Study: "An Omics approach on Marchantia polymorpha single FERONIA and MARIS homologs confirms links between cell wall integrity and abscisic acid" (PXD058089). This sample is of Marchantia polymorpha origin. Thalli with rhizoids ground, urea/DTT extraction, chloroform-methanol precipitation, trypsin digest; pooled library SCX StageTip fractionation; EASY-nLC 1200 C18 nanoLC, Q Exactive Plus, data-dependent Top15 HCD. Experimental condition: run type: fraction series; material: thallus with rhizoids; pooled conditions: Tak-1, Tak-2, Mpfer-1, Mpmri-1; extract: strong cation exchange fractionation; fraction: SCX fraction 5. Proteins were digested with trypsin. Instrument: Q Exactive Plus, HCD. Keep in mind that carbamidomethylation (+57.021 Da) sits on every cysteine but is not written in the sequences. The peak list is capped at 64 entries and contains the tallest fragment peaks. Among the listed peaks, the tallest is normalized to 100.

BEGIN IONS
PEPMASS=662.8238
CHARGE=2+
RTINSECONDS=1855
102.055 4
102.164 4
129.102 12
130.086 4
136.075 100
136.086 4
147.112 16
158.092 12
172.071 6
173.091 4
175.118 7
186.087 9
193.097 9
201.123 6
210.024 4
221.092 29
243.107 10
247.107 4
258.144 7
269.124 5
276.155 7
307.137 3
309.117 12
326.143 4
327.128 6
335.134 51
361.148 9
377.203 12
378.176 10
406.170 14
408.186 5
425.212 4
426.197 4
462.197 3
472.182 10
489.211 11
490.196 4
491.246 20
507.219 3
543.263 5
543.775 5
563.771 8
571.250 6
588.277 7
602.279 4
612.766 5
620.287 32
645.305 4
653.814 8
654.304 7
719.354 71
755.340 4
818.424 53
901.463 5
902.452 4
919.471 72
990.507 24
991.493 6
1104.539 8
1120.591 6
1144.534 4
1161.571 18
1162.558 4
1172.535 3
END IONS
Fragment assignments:
| m/z | ion |
|---|---|
| 102.055 | imm. E |
| 129.102 | y1-H2O |
| 130.086 | y1-NH3 |
| 136.075 | imm. Y |
| 147.112 | y1 |
| 158.092 | NA-CO internal |
| 172.071 | GN internal |
| 173.091 | AT internal |
| 186.087 | NA internal |
| 193.097 | a2 |
| 201.123 | TV internal |
| 221.092 | b2 |
| 243.107 | GNA internal |
| 258.144 | y2-H2O |
| 276.155 | y2 |
| 307.137 | a3 |
| 335.134 | b3 |
| 377.203 | y3 |
| 378.176 | a4 |
| 406.170 | b4 |
| 489.211 | b5-H2O |
| 490.196 | b5-NH3 |
| 491.246 | y4 |
| 507.219 | b5 |
| 543.775 | y10-H2O^2 |
| 588.277 | b6-H2O |
| 602.279 | y5-H2O |
| 620.287 | y5 |
| 653.814 | precursor-H2O^2 |
| 654.304 | precursor-NH3^2 |
| 719.354 | y6 |
| 818.424 | y7 |
| 901.463 | y8-H2O |
| 902.452 | y8-NH3 |
| 919.471 | y8 |
| 990.507 | y9 |
| 1161.571 | y11 |
Shortlist:
1. YGNATVVENTEK (confidence 99%)
Bond coverage: 11 of 11
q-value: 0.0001
Source protein: Activator of Hsp90 ATPase AHSA1-like N-terminal domain-containing protein (AXG93_4022s1090, A0A176VZB0)
Position in protein: 321-332
Taxon: Marchantia polymorpha
Observed mass: 1323.633 Da
Residues whose order the peaks leave open: none